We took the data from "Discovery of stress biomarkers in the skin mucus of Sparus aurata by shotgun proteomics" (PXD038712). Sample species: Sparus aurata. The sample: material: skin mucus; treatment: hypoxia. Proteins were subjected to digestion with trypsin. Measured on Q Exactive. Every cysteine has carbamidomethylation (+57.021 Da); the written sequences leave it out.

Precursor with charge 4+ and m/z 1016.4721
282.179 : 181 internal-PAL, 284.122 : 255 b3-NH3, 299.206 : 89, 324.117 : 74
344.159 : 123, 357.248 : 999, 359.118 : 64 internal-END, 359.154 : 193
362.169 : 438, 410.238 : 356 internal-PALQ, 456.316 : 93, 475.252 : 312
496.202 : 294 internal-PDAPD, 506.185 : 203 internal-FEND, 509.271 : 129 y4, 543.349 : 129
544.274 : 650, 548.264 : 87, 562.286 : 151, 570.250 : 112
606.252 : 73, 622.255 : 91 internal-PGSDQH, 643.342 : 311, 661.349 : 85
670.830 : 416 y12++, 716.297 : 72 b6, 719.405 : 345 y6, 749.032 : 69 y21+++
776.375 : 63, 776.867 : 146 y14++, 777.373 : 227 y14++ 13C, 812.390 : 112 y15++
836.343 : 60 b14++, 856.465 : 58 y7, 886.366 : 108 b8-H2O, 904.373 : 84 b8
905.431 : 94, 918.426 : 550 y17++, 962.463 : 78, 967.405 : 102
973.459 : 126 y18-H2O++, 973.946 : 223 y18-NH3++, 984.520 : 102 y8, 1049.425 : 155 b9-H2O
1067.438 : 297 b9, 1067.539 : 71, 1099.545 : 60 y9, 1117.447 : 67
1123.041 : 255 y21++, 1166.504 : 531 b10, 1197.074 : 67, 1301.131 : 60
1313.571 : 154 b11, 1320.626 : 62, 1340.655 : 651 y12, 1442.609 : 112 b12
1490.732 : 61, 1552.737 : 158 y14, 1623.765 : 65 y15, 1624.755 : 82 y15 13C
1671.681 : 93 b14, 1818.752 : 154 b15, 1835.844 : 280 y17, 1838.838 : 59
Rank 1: VNSHYDSTYVFENDFPALQPDAPDPGSDQHPLFQSK, 90%
Formula: C182H256N46O61 | Calculated mass: 4061.8344 Da | Error: +6.1 ppm | Backbone bonds with an ion: 17 of 35 | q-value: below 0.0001 | From protein: Galactose-1-phosphate uridylyltransferase (GALT, A0A671W090) | Protein's organism: Sparus aurata | Residues the ladder does not order: V1-D6, S7-T8, N13-D14, P16-Q19, P20-D21, P23-D24, P25-S27, P31-L32, F33-K36